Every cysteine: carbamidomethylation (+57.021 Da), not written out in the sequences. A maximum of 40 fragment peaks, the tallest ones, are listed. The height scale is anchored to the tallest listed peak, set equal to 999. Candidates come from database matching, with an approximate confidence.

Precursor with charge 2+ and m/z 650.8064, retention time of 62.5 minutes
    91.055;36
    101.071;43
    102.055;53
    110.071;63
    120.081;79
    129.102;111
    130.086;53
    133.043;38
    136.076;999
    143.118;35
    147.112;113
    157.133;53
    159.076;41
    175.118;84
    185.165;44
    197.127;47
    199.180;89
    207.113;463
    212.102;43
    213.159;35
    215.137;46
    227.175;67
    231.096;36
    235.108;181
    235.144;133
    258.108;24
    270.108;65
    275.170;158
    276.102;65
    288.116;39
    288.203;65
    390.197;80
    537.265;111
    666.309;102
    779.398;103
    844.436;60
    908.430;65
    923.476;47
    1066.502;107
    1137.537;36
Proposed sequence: YAGTELEFDGAK [confident]
PTMs: none; Molecular formula: C58H85N13O21; Calculated mass: 1299.5983 Da; Error: -0.0 ppm; Explained intensity: 73%; Bonds covered: 9 of 11; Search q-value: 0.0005; Precursor neutral mass: 1299.598 Da
Marked peaks:
y1 147.112
y3 275.170
y4 390.197
y5 537.265
y6 666.309
y7 779.398
y8 908.430
y10 1066.502
y11 1137.537
b2 235.108
y1-H2O 129.102
y1-NH3 130.086
a2 207.113
int. GT 159.076
int. TE 231.096
int. GTE-H2O 270.108
int. GTE 288.116
E immonium 102.055
F immonium 120.081
Y immonium 136.076

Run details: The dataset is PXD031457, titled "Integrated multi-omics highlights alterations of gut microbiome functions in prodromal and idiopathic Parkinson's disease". Experimental condition: organism: human gut metagenome; material: feces. The enzyme used for digestion was trypsin. Measurements were performed with Q Exactive HF as the instrument.